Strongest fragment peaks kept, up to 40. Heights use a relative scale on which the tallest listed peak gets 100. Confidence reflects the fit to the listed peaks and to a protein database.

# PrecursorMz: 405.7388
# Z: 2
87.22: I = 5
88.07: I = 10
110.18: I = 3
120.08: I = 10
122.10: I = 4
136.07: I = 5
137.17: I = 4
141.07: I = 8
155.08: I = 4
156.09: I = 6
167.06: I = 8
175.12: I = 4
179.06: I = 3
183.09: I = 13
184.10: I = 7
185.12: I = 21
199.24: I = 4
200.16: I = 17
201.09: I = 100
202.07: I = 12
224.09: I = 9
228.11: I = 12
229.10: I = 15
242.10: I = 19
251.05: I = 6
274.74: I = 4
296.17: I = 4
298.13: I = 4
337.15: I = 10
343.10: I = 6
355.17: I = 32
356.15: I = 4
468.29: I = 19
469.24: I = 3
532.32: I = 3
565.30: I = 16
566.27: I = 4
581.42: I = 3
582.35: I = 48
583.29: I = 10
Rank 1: DLNILGR(+10)
Confidence: 99%
Lower-ranked matches: none
PTMs: a heavy SILAC label on R7
Monoisotopic mass: 809.4635 Da
Mass error: -0.5 ppm
Explained intensity: 70%
Protein: CTD small phosphatase-like protein 2 (CTDSPL2, Q05D32)
Position in protein: 389-395
Organism: Homo sapiens
Residues whose order the peaks leave open: D1-L2
Fragment assignments: 88.07 = a1, 167.06 = y1-H2O, 185.12 = y1, 201.09 = a2, 224.09 = y2-H2O, 229.10 = b2, 242.10 = y2, 337.15 = y3-H2O, 343.10 = b3, 355.17 = y3, 356.15 = y3 isotope, 468.29 = y4, 469.24 = y4 isotope, 565.30 = y5-NH3, 566.27 = y5-NH3 isotope, 582.35 = y5, 583.29 = y5 isotope

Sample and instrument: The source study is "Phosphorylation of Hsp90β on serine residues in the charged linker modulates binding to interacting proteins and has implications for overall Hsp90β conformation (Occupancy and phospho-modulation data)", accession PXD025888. The material is from Homo sapiens. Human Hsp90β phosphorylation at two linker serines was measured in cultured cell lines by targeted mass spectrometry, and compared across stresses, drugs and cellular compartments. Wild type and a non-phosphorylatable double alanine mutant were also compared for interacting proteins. The spectra were recorded on Orbitrap Fusion. Fragments were measured at unit resolution, so match them within 0.5 m/z.